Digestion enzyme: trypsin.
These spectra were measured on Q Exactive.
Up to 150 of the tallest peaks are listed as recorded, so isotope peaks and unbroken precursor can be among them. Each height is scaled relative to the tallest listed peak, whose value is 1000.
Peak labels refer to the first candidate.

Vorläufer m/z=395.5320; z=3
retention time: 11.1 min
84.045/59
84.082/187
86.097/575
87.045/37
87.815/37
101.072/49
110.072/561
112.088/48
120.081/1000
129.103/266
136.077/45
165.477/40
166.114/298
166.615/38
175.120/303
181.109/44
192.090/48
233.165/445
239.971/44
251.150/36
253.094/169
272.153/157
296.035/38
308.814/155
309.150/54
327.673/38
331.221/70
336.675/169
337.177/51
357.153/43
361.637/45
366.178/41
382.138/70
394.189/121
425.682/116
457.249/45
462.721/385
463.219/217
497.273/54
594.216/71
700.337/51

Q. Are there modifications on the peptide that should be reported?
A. No, none.

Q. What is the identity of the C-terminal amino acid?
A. That is arginine (R).

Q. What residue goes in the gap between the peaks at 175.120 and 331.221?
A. Delta = 156.101; match: arginine (R) (residue mass 156.101).

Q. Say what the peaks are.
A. F immonium at 120.081, L/I immonium at 86.097, H immonium at 110.072, a2 at 233.165, y7^2+ at 462.721, y1 at 175.120, y2^2+ at 166.114, y7^2+ isotope at 463.219, HD internal at 253.094, y5^2+ at 336.675, y4^2+ at 272.153, y7^3+ at 308.814, HDE internal at 382.138, y2 at 331.221, E-H2O immonium at 84.045, y7^3+ isotope at 309.150, y5^2+ isotope at 337.177, R-NH3 immonium at 112.088, IHD internal at 366.178, y5-H2O^2+ at 327.673, y2^2+ isotope at 166.615, IH internal at 251.150

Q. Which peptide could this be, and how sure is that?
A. FIHDEPDRR (0.99)